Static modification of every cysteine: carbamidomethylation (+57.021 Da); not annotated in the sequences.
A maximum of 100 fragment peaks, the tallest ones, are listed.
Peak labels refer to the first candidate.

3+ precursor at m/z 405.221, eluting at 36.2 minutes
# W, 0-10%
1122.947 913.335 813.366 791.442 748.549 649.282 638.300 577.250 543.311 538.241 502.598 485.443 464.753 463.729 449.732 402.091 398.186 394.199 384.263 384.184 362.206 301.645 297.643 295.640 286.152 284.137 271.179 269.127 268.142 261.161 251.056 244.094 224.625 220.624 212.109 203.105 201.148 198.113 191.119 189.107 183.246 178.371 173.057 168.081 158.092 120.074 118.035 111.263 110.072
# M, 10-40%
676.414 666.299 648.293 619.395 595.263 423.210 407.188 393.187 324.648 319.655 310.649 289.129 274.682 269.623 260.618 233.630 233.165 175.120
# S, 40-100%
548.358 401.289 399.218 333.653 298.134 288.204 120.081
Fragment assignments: 110.072 [H immonium], 120.081 [F immonium], 158.092 [y1-NH3], 173.057 [internal DG], 175.120 [y1], 201.148 [y3++], 203.105 [b3-H2O++], 212.109 [b3++], 233.165 [internal FL-CO], 244.094 [internal DGA], 260.618 [b4-H2O++], 261.161 [internal FL], 268.142 [b2-H2O], 269.127 [b2-NH3], 269.623 [b4++], 271.179 [y2-NH3], 274.682 [y4++], 286.152 [b2], 288.204 [y2], 289.129 [b5-H2O++], 298.134 [b5++], 324.648 [b6-H2O++], 333.653 [b6++], 362.206 [y9+++], 384.263 [y3-NH3], 398.186 [b7-H2O++], 399.218 [parent-H2O+++], 401.289 [y3], 407.188 [b7++], 423.210 [b3], 463.729 [b8++], 464.753 [y8++], 538.241 [b4], 548.358 [y4], 577.250 [b5-H2O], 595.263 [b5], 619.395 [y5], 638.300 [a6], 648.293 [b6-H2O], 666.299 [b6], 676.414 [y6], 791.442 [y7], 813.366 [b7]
Candidate peptides:
1. Q(+0.98)RHDGAFLIR, probability 99%
Modifications: deamidation on Q1; Calculated monoisotopic mass: 1212.6364 Da; Share of listed intensity explained: 84%; Measured neutral mass: 1212.641 Da; Order taken from the database: none

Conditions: Organism of origin: Homo sapiens. The proteins had been digested by trypsin. Fragmentation used: HCD.